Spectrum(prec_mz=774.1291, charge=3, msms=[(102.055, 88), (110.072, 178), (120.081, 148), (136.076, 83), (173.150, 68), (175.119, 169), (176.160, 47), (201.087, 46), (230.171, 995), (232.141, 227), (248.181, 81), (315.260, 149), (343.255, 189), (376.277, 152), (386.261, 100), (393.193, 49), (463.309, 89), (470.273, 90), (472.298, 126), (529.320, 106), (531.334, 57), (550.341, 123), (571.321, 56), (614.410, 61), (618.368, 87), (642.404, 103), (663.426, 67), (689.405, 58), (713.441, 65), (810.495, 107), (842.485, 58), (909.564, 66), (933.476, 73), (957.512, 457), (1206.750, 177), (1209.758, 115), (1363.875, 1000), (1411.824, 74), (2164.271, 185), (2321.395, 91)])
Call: (tmt)-IEGIAEDPK(tmt)VFLSSK(tmt)
Confidence: near certain
Calculated monoisotopic mass: 2319.3658 Da
Taxon: Homo sapiens
Labelled peaks: 102.055 [immonium E], 120.081 [immonium F], 201.087 [int(AE)], 230.171 [whole tag], 315.260 [a1], 343.255 [b1], 376.277 [y1], 463.309 [y2], 472.298 [b2], 529.320 [b3], 550.341 [y3], 614.410 [a4], 642.404 [b4], 663.426 [y4], 713.441 [b5], 810.495 [y5], 842.485 [b6], 909.564 [y6], 957.512 [b7], 1363.875 [y8], 1411.824 [b9]

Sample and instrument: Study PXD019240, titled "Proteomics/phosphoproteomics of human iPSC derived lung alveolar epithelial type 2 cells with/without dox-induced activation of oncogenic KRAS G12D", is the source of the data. The specimen is from Homo sapiens. The sample: strain: iPSC line with NKX2-1 GFP and SFTPC tdTomato reporters; material: iPSC-derived alveolar epithelial type 2 cells; genotype: doxycycline-inducible KRAS G12D in AAVS1; extract: whole proteome; tmt mix: doxycycline vs vehicle. The protease used was trypsin. Mass spectrometer used: Q Exactive HF-X. These are deconvoluted peaks, so an ion of higher charge, the precursor included, can appear at its 1+ m/z.